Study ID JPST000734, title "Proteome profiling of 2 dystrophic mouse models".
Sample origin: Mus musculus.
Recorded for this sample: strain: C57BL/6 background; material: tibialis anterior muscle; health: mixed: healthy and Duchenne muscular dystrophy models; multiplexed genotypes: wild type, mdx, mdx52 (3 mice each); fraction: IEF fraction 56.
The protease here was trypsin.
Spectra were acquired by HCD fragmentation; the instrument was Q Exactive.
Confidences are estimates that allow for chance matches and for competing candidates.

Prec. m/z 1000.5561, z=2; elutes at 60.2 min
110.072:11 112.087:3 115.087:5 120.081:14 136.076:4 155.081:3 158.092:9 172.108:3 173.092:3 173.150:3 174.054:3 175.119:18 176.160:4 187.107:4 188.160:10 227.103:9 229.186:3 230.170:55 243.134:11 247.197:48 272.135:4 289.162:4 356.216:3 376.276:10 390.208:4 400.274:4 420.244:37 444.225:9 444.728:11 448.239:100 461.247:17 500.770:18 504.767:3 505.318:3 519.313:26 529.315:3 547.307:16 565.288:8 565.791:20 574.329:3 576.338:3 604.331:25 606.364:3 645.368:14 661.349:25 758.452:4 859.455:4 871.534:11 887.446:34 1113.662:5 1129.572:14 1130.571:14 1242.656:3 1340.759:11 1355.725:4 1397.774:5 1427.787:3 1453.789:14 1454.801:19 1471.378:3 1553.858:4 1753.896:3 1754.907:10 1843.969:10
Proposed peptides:
1. (tmt)-W(diox)VGGPEIELIAIATGGR (90%)
Modified residues: a TMT 6/10/11-plex tag on the N-terminus and dioxidation on W1
Precursor error: +1.8 ppm
Intensity explained: 66%
Bonds covered: 13 of 16
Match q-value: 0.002
Protein match: T-complex protein 1 subunit epsilon (Cct5, P80316)
Protein positions: 324-340
Taxon: Mus musculus
Measured neutral mass: 1999.098 Da
Interpreted peaks:
ion	m/z
y(1) +R	175.12
y(3) +GG	289.16
y(4) +T	390.21
y(5) +A	461.25
y(6) +I	574.33
y(7) +A	645.37
y(8) +I	758.45
y(9) +L	871.53
y(11) +IE	1113.66
y(15)	1453.79
b(1) +(tmt)-W(diox)	448.24
b(2) +V	547.31
b(3) +G	604.33
b(4) +G	661.35
b(6) +PE	887.45
b(8) +IE	1129.57
b(9) +L	1242.66
y(1)-NH3	158.09
y(3)-NH3	272.14
a(1)	420.24
a(2)	519.31
a(3)	576.34
a(6)	859.46
int. GP	155.08
int. AT	173.09
int. PE	227.10
int. EI	243.13
int. IEL	356.22
immonium R-NH3	112.09
cleaved tag	230.17
b(8) iso1	1130.57
y(15) iso1	1454.80